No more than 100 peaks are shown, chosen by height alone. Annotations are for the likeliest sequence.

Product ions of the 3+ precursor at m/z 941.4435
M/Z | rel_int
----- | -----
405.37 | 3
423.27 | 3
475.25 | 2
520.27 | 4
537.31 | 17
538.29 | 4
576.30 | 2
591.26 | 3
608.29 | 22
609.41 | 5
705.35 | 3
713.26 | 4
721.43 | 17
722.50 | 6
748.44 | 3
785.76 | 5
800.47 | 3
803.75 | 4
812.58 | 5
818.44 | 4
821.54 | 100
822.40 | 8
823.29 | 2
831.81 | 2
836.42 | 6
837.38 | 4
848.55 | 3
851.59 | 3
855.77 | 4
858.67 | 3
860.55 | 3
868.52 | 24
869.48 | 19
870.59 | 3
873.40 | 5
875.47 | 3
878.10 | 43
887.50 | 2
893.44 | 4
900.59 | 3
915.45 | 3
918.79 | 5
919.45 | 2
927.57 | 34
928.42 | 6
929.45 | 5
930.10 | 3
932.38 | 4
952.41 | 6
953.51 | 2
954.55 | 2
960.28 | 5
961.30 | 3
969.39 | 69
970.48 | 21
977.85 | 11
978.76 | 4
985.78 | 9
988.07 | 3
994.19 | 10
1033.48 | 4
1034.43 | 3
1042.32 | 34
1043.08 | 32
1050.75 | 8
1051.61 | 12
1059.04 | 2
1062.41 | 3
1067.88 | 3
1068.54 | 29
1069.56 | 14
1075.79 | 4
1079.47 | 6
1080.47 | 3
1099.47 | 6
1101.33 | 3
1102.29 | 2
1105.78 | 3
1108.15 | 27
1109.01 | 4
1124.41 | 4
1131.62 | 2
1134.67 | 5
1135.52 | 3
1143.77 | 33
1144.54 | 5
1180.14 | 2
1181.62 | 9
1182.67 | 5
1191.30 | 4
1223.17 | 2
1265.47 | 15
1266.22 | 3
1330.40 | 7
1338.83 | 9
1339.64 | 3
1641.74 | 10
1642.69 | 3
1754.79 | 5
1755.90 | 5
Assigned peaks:
- 423.27: y_3
- 537.31: y_4
- 608.29: y_5
- 721.43: y_6
- 868.52: y_7
- 969.39: y_8
- 1068.54: y_9
- 1181.62: y_10
- 994.19: y_18 2+
- 475.25: b_5
- 576.30: b_6
- 836.42: b_8
- 893.44: b_9
- 1079.47: b_11
- 1641.74: b_16
- 821.54: b_16 2+
- 1754.79: b_17
- 878.10: b_17 2+
- 927.57: b_18 2+
- 977.85: b_19 2+
- 1108.15: b_21 2+
- 1143.77: b_22 2+
- 1265.47: b_24 2+
- 1338.83: b_25 2+
- 520.27: y_4-NH3
- 705.35: b_7-H2O
- 818.44: b_8-H2O
- 875.47: b_9-H2O
- 932.38: b_10-H2O
- 1062.41: b_11-NH3
- 1042.32: b_20-H2O 2+ or y_19-NH3 2+
- 1051.61: b_20 2+ or y_9-NH3
- 538.29: y_4 13C
- 609.41: y_5 13C
- 722.50: y_6 13C
- 837.38: b_8 13C
- 970.48: y_8 13C
- 1069.56: y_9 13C
- 1080.47: b_11 13C
- 1182.67: y_10 13C
- 1642.69: b_16 13C
- 1755.90: b_17 13C
Peptide matches:
1. STNGDTFLGGEDFDNALVTFLANEFK (confidence 0.99)
PTMs: none
Chemical formula: C126H184N30O44
Precursor error: +0.1 ppm
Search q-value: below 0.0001
Precursor neutral mass: 2821.309 Da
Order taken from the database: S1-D5, F7-L8, G10-E11, D12-A16

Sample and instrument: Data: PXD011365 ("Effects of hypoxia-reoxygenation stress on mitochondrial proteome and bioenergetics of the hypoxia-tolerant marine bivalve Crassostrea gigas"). Sampled organism(s): Magallana gigas. The sample: material: gill mitochondria; extract: phosphoprotein-enriched mitochondrial proteins. The proteins were cleaved with trypsin. Fragmentation mode: CID. Fragment masses are of low resolution, good to about 0.5 m/z.